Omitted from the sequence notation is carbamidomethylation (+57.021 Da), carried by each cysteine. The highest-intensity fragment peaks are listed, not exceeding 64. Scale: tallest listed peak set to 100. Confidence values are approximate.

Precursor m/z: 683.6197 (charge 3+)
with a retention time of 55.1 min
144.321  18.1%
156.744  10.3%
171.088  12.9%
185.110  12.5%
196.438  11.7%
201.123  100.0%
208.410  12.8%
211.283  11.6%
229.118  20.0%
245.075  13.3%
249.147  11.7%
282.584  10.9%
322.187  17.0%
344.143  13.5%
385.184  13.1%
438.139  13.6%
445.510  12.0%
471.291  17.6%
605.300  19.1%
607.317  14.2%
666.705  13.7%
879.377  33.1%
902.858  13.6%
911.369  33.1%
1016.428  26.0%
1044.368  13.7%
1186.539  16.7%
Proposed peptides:
1) DIDECETGIHNCGPEFR (90%)
Molecular formula: C83H125N25O32S2 | Calculated mass: 2047.8364 Da | Matched intensity: 50% | From protein: Fibulin-1 (FBLN1, A0A671YX00) | Order taken from the database: D1-I2, E4-T7, G8-I9, N11-C12, G13-E15, F16-R17
Peaks accounted for: 201.123 (a(2)+), 229.118 (b(2)+), 245.075 (internal DE), 322.187 (y(2)+), 344.143 (b(3)+), 605.300 (y(5)+), 879.377 (y(7)+), 1016.428 (y(8)+), 1186.539 (y(10)+)

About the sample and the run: The sample under study is from Sparus aurata. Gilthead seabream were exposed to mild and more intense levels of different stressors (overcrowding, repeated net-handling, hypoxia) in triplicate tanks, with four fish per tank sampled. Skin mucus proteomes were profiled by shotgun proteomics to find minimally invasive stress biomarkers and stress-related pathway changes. Sample details: material: skin mucus; treatment: hypoxia. Protein cleavage by trypsin. The mass spectrometer was Q Exactive.